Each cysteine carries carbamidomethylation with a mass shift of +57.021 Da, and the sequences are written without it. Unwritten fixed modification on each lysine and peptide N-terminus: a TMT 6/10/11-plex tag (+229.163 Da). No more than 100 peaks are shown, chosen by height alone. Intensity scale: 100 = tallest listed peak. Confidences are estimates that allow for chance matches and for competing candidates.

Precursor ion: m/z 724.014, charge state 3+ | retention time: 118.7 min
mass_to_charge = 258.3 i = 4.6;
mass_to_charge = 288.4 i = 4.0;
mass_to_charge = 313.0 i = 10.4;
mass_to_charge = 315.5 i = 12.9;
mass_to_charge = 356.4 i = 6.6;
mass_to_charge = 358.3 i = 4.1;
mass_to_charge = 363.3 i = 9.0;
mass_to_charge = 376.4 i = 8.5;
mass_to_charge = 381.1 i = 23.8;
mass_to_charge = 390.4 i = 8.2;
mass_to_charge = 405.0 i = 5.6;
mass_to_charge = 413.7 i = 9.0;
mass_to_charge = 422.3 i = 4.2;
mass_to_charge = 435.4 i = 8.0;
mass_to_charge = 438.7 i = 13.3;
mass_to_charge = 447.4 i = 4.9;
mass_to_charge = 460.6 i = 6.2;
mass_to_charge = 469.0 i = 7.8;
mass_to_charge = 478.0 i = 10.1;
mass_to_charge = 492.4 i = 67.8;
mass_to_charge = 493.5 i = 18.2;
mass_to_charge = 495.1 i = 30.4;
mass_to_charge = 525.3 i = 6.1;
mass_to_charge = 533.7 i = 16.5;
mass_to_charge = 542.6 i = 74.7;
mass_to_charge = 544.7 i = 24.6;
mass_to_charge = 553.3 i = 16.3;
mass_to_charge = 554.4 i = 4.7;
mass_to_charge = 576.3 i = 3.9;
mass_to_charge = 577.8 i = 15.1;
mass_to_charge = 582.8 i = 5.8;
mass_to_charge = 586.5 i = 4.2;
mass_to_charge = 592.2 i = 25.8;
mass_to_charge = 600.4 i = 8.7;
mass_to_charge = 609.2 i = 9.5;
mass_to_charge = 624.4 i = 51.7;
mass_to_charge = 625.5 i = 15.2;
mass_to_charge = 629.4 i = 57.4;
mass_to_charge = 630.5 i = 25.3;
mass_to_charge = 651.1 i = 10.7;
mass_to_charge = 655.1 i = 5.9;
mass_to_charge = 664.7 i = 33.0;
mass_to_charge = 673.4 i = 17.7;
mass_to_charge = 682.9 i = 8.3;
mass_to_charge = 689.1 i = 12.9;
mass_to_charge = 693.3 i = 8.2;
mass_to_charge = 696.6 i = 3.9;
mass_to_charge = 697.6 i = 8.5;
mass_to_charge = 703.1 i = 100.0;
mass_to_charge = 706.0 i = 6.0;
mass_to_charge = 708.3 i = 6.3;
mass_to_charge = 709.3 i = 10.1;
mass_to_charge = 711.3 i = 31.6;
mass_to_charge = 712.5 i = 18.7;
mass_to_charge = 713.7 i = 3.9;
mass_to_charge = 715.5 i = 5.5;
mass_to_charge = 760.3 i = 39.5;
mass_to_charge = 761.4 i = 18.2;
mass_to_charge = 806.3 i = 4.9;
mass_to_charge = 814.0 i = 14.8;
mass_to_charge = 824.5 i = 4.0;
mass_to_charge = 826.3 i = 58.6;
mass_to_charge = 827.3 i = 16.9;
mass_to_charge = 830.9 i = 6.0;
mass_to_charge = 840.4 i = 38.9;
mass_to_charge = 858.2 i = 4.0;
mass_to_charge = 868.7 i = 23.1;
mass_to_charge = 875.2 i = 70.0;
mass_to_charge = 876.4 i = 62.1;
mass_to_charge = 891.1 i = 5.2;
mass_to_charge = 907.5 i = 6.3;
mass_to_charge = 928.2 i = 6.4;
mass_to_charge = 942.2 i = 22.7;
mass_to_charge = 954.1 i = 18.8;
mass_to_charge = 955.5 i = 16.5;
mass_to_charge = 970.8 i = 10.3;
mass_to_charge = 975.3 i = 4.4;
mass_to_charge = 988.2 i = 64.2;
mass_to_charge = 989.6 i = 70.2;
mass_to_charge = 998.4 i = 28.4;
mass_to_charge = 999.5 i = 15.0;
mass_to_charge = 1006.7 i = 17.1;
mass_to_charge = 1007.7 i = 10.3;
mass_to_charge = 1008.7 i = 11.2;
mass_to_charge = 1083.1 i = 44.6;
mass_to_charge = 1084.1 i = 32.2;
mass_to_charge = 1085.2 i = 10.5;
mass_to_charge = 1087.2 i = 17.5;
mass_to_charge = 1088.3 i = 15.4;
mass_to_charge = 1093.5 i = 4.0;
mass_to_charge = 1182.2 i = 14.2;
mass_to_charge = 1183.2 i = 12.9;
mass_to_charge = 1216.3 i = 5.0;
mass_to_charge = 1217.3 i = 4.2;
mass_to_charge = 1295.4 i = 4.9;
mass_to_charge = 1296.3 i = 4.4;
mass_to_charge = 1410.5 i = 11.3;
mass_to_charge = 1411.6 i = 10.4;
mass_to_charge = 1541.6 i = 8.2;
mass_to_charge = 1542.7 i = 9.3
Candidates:
1. CYASDQEVLDMHGFLR, probability 0.99
Mods: only the fixed ones | Chemical formula: C91[13C]4H145N24[15N]O29S2 | Monoisotopic mass: 2169.0186 Da | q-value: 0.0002 | Protein: Protein PML (PML, P29590) | Residues: 338-353 | Organism: Homo sapiens
Interpreted peaks: [(363.3, "y9³⁺"), (435.4, "y3"), (492.4, "y4"), (493.5, "y4 M+1"), (495.1, "y8²⁺"), (525.3, "a2"), (544.7, "y9²⁺"), (553.3, "b2"), (554.4, "b2 M+1"), (582.8, "b8-H2O²⁺"), (592.2, "b8²⁺"), (609.2, "y10²⁺"), (624.4, "b3"), (625.5, "b3 M+1"), (629.4, "y5"), (630.5, "y5 M+1"), (693.3, "b4-H2O"), (706.0, "b10²⁺"), (711.3, "b4"), (760.3, "y6"), (761.4, "y6 M+1"), (826.3, "b5"), (827.3, "b5 M+1"), (830.9, "b12-H2O²⁺"), (868.7, "b13²⁺"), (875.2, "y7"), (891.1, "y15²⁺"), (942.2, "b14²⁺"), (988.2, "y8"), (989.6, "b15-H2O²⁺"), (998.4, "b15²⁺"), (1216.3, "y10"), (1217.3, "y10 M+1"), (1295.4, "b9"), (1296.3, "b9 M+1"), (1410.5, "b10"), (1411.6, "b10 M+1"), (1541.6, "b11"), (1542.7, "b11 M+1")]

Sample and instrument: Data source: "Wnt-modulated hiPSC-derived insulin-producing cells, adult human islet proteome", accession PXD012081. Species sampled: Homo sapiens. Sample conditions: run type: fraction series; material: hiPSC-derived pancreatic endocrine cells and adult pancreatic islets (mixed in TMT pool); extract: basic pH reversed-phase peptide fraction. Enzymatic digestion was performed using trypsin. For these measurements the instrument was Orbitrap Fusion and fragmentation was done by CID. Low-resolution MS/MS; allow 0.5 m/z on fragment masses.